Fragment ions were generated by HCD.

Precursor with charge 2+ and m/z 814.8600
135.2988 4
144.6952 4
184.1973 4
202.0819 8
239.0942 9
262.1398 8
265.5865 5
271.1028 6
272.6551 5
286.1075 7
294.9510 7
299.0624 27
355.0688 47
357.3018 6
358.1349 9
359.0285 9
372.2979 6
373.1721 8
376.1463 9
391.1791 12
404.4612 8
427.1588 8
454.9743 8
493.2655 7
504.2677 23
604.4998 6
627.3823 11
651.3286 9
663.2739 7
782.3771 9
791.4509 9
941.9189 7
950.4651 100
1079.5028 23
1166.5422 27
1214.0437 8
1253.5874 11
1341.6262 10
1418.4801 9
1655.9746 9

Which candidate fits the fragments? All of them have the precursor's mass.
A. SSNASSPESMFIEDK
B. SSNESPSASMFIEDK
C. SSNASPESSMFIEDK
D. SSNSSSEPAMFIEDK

D fits best. Compare the matched b and y ions: 5 for A, 5 for B, 5 for C and 10 for D.

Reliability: 0.99
Peak assignments:
int SN: 202.0819
y2: 262.1398
b3-H2O: 271.1028
b4-H2O: 358.1349
y3-H2O: 373.1721
b4: 376.1463
y3: 391.1791
y4: 504.2677
y5: 651.3286
y6: 782.3771
y8: 950.4651
y9: 1079.5028
y10: 1166.5422
y11: 1253.5874